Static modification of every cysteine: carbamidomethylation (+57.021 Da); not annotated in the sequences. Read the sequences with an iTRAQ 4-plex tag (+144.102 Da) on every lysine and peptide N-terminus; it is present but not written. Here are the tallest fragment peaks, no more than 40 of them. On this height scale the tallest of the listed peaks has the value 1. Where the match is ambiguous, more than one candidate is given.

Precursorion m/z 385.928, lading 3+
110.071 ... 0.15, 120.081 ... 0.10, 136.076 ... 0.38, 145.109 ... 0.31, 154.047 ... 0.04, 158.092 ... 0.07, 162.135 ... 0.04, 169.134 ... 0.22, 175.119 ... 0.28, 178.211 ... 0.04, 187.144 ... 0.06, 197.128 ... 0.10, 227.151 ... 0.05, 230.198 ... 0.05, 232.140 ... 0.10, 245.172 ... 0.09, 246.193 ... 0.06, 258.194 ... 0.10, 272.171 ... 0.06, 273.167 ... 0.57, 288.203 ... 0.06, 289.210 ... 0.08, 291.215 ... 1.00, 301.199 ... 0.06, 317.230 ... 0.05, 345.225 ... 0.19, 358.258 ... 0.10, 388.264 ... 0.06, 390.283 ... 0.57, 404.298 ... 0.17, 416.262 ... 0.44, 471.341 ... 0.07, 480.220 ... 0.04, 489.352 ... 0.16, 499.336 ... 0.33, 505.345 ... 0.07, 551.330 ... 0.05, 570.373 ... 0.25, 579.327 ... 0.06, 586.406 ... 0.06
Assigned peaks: 291.215: y1 | 390.283: y2 | 489.352: y3 | 586.406: y4 | 273.167: b1 | 499.336: b3 | 570.373: b4 | 245.172: a1 | 358.258: a2 | 471.341: a3 | 169.134: internal-PV-CO | 197.128: internal-PV | 145.109: whole tag
Hits:
- QILAPVVK 0.50
- QLLAPVVK 0.50
The sequence fits with Ile and with Leu.
Observed mass: 1154.762 Da

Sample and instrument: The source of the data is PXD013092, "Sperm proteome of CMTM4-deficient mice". Sample from Mus musculus. Experimental condition: material: sperm; itraq mix: Cmtm4 knockout and wild type. The peptides come from proteins digested with trypsin. Which instrument? Q Exactive.